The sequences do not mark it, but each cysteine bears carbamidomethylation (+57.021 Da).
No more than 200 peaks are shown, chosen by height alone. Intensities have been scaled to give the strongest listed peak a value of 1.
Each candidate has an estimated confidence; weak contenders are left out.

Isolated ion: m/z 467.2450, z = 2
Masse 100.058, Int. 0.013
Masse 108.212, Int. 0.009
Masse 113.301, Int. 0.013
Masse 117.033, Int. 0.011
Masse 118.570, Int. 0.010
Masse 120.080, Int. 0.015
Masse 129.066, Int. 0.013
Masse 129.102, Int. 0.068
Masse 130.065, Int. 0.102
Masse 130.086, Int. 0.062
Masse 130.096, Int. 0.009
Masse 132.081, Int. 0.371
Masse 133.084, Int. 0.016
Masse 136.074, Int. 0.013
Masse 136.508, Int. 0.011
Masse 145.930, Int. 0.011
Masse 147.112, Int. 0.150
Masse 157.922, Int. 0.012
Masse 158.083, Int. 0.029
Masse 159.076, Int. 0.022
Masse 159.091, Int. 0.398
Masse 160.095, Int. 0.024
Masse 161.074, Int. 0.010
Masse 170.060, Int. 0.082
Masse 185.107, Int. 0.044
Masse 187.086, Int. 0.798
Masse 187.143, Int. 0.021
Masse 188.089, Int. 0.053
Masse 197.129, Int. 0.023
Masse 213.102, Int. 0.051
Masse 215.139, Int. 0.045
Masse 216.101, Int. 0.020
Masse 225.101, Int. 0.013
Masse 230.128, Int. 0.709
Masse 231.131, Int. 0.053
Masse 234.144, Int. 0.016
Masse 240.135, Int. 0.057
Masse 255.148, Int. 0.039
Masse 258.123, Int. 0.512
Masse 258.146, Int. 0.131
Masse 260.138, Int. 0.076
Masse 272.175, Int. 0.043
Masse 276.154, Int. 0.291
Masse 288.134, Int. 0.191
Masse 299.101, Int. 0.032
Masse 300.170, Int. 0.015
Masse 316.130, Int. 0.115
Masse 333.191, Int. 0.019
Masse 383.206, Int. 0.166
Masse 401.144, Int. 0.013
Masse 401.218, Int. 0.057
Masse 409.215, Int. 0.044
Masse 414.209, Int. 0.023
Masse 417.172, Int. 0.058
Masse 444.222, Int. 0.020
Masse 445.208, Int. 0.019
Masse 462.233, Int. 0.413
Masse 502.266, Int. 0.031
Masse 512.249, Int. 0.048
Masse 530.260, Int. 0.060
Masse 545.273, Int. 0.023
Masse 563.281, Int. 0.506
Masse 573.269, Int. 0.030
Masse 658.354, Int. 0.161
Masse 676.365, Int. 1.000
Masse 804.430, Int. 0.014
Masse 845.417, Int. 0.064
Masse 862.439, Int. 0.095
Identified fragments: y1-H2O (129.10); y1-NH3 (130.09); y1 (147.11); Imm-W (159.09); Imm-W+i (160.10); int. LT-CO (187.14); int. LT-H2O (197.13); int. LT (215.14); a2 (230.13); a2+i (231.13); b2 (258.12); y2-H2O (258.15); int. TW-CO (260.14); int. WL-CO (272.18); y2 (276.15); int. TW (288.13); int. WL (300.17); int. WE (316.13); int. WLT-H2O (383.21); int. WLT (401.22); int. TWE (417.17); y3-H2O (444.22); y3-NH3 (445.21); y3 (462.23); int. LTWE (530.26); y4-H2O (545.27); y4 (563.28); y5-H2O (658.35); y5 (676.37); y6-NH3 (845.42); y6 (862.44)
Call: AWLTWEK 99%
Mods: none | Chemical formula: C46H64N10O11 | Calculated monoisotopic mass: 932.4756 Da | Error: -0.2 ppm

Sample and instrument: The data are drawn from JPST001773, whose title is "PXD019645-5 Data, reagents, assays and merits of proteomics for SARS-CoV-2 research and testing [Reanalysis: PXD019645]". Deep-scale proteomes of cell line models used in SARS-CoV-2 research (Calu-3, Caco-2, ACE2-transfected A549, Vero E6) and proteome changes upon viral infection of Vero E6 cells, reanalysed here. Protein cleavage by trypsin. MS used: Orbitrap Fusion Lumos.